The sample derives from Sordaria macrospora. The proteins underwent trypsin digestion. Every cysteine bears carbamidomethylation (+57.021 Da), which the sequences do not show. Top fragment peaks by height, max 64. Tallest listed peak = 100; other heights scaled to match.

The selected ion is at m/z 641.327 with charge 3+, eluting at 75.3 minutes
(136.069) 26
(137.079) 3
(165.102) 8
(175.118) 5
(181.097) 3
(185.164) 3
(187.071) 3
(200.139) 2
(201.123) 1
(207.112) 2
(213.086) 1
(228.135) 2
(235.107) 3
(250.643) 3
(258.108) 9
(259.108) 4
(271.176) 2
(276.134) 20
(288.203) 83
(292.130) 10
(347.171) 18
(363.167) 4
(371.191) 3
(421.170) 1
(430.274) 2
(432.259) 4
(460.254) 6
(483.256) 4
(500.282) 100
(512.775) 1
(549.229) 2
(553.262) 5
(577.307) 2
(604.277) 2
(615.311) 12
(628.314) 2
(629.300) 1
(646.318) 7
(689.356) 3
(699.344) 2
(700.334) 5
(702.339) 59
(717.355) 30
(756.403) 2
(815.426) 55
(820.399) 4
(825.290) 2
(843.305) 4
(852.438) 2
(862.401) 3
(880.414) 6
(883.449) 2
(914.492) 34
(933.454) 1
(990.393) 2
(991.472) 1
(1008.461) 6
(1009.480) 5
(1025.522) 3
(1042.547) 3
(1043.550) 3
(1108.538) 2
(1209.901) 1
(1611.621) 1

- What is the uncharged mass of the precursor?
  The expression (m/z − 1.00728) × 3 evaluates to 1920.959 Da.

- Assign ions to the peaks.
  175.118,y1
288.203,y2
500.282,y4
250.643,y4^2+
615.311,y5
702.339,y6
815.426,y7
914.492,y8
1042.547,y9
276.134,b2
347.171,b3
460.254,b4
646.318,b6
717.355,b7
880.414,b8
271.176,y2-NH3
483.256,y4-NH3
1025.522,y9-NH3
512.775,y9-H2O^2+
259.108,b2-NH3
628.314,b6-H2O
699.344,b7-H2O
700.334,b7-NH3
862.401,b8-H2O
432.259,a4
689.356,a7
187.071,GE internal
200.139,QV-CO internal
201.123,LS internal
207.112,AY-CO internal
213.086,DP internal
228.135,QV internal
235.107,AY internal
258.108,GEA internal
292.130,YQ internal
363.167,AYQ internal
371.191,AIGE internal
421.170,GEAY internal
1043.550,y9 13C

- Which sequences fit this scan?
  FQAIGEAYQVLSDPDLR 99%

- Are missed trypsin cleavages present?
  Missed sites: 0.

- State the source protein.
  J domain-containing protein (SMACR_07415, A0A8S8ZLT3), residues 48 to 64.

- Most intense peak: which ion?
  What appears at m/z 500.282 is y4, namely the last 4 residues (PDLR), charge 1+.

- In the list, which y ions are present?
  y1, y2, y4, y5, y6, y7, y8 and y9.